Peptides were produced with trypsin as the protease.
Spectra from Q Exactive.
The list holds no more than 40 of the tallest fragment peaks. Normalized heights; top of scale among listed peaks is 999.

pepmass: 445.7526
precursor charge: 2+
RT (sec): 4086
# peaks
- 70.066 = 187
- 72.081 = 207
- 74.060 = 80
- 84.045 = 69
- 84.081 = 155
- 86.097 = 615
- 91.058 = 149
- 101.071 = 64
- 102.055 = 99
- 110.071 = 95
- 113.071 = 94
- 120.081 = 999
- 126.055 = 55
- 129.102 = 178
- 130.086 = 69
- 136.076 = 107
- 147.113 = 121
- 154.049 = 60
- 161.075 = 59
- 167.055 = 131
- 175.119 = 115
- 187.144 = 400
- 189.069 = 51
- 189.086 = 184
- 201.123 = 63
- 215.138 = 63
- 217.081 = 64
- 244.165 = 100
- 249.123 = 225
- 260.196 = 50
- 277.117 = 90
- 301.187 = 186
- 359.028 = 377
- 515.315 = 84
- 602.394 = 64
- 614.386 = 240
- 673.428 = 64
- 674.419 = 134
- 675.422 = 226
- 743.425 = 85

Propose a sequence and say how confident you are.
FEVTIGPK - high

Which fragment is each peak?
70.066 Imm-P; 72.081 Imm-V; 74.060 Imm-T; 84.045 Imm-E-H2O; 84.081 Imm-K-NH3; 86.097 Imm-L/I; 102.055 Imm-E; 120.081 Imm-F; 129.102 y1-H2O+; 130.086 y1-NH3+; 147.113 y1+; 187.144 int(TI-CO); 201.123 int(VT); 215.138 int(TI); 244.165 y2+; 249.123 a2+; 277.117 b2+; 301.187 y3+; 515.315 y5+; 614.386 y6+; 743.425 y7+

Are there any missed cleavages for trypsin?
None present.

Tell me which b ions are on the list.
b2.

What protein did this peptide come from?
AP3M (MEDL_42926, A0A8S3T960), residues 270 to 277; it is shared, with other genes numbering 1.

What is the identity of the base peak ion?
m/z 120.081 represents Imm-F, namely the immonium ion of phenylalanine.